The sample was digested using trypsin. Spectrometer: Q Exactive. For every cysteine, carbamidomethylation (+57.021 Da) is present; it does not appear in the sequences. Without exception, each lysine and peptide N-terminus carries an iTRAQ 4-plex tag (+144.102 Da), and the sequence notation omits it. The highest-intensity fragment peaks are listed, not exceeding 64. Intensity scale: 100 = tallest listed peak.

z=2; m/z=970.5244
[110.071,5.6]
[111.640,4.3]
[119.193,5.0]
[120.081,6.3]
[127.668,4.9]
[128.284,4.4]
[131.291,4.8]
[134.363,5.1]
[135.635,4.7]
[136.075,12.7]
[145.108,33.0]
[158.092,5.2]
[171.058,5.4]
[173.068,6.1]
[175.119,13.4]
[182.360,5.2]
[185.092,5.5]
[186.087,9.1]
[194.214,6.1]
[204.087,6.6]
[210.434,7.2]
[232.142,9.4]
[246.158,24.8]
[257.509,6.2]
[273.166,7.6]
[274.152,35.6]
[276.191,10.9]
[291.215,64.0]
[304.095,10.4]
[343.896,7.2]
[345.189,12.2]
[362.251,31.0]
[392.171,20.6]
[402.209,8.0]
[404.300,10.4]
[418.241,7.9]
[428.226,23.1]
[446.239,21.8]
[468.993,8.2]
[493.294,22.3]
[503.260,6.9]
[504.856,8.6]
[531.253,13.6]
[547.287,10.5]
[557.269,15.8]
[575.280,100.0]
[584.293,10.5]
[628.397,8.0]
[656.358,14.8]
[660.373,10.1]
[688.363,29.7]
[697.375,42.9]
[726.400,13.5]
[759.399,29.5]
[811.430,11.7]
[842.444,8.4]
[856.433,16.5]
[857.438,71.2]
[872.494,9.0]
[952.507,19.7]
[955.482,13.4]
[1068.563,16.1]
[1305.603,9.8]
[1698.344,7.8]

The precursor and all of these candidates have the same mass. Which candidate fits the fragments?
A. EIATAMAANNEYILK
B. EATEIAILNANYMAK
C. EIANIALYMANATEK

Candidate B. Compare the matched b and y ions: 3 for A, 13 for B and 2 for C.

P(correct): 0.99
Assigned peaks:
y1	291.22
y2	362.25
y3	493.29
y4	656.36
y7	955.48
y8	1068.56
b1	274.15
b2	345.19
b3	446.24
b4	575.28
b5	688.36
b6	759.40
b7	872.49
b3-18	428.23
b4-18	557.27
a1	246.16
a3	418.24
a4	547.29
a5	660.37
NA-28 internal	158.09
NA internal	186.09
immonium Y	136.08
tag ion	145.11